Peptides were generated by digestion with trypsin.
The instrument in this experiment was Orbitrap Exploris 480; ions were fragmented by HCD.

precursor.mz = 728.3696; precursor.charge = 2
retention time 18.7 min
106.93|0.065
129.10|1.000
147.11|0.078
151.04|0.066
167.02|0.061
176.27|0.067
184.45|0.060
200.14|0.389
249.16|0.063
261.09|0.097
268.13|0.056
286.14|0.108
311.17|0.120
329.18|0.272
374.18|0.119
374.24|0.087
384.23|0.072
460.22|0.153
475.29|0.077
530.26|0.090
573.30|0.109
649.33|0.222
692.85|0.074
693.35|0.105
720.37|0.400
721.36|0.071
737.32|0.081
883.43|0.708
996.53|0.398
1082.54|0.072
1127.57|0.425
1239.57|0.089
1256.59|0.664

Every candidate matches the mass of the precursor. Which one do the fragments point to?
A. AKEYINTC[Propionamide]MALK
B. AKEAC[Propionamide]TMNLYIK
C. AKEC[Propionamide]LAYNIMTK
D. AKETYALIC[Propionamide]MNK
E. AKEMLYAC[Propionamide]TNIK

Answer: E, AKEMLYAC[Propionamide]TNIK. b and y ions with a match: 6 for A, 6 for B, 6 for C, 6 for D and 14 for E.

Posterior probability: 0.90
Fragment matches: y1 147.11 | y3 374.24 | y4 475.29 | y5 649.33 | y6 720.37 | y7 883.43 | y8 996.53 | y9 1127.57 | y10 1256.59 | y11++ 692.85 | b2 200.14 | b3 329.18 | b4 460.22 | b5 573.30 | y1-H2O 129.10 | y10-NH3 1239.57 | b3-H2O 311.17 | internal-EM 261.09